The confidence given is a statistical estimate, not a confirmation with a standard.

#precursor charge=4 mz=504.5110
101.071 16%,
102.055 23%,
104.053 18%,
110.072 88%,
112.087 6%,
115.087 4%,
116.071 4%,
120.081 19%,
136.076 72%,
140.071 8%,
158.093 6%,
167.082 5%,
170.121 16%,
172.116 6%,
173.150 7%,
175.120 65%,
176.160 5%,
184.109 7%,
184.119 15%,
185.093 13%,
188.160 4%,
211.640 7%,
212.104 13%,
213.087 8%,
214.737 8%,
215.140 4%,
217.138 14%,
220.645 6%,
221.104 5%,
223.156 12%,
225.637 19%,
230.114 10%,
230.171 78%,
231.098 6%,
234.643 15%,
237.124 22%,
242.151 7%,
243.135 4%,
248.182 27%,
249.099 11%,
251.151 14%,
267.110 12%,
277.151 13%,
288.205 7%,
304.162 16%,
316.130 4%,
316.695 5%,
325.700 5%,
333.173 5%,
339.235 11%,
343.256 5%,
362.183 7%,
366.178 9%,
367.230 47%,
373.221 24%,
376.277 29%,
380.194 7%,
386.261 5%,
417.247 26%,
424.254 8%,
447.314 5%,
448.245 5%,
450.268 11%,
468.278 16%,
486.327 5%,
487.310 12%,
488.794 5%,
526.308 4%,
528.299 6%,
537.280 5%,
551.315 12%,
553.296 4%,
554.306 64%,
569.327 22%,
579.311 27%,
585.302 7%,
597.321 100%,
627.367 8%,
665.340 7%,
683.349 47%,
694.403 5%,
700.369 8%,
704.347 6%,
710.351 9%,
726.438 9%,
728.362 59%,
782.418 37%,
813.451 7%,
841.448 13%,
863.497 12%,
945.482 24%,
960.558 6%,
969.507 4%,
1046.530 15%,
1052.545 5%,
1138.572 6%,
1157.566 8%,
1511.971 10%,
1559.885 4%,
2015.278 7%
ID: [TMT6plex]-HTEMIQTYVEHIER, 99%
Modified residues: a TMT 6/10/11-plex tag on the N-terminus; Elemental formula: C85[13C]4H140N23[15N]O27S; Monoisotopic mass: 2014.0145 Da; Organism: Homo sapiens
Peak annotations: imm Q 101.071, imm E 102.055, imm M 104.053, imm H 110.072, imm R-NH3 112.087, imm Y 136.076, y1-NH3 158.093, y1 175.120, b1++ 184.119, internal QT-H2O 212.104, internal TE-H2O 213.087, internal IE-CO 215.140, internal HI-CO 223.156, b2-H2O++ 225.637, internal QT 230.114, intact tag 230.171, internal TE 231.098, b2++ 234.643, internal IQ 242.151, internal IE 243.135, internal EH-H2O 249.099, internal HI 251.151, internal EH 267.110, y2 304.162, y5-H2O++ 333.173, a1 339.235, internal EHI-H2O 362.183, internal VEH 366.178, b1 367.230, internal EHI 380.194, y3 417.247, b2-H2O 450.268, b2 468.278, y4-NH3 537.280, y4 554.306, a3 569.327, b3-H2O 579.311, b3 597.321, y5-H2O 665.340, y5 683.349, a4 700.369, b4-H2O 710.351, b4 728.362, y6 782.418, a5 813.451, b5 841.448, y7 945.482, b6 969.507, y8 1046.530, b7-H2O 1052.545, y9-NH3 1157.566

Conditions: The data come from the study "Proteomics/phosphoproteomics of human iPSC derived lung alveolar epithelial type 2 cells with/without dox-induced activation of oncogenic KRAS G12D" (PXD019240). The sample was sourced from Homo sapiens. Conditions of this sample: strain: iPSC line with NKX2-1 GFP and SFTPC tdTomato reporters; material: iPSC-derived alveolar epithelial type 2 cells; genotype: doxycycline-inducible KRAS G12D in AAVS1; extract: whole proteome; tmt mix: doxycycline vs vehicle. For digestion, trypsin was used. Acquired on Q Exactive HF-X. Fragment peaks have been charge-reduced to 1+ wherever their charge could be determined.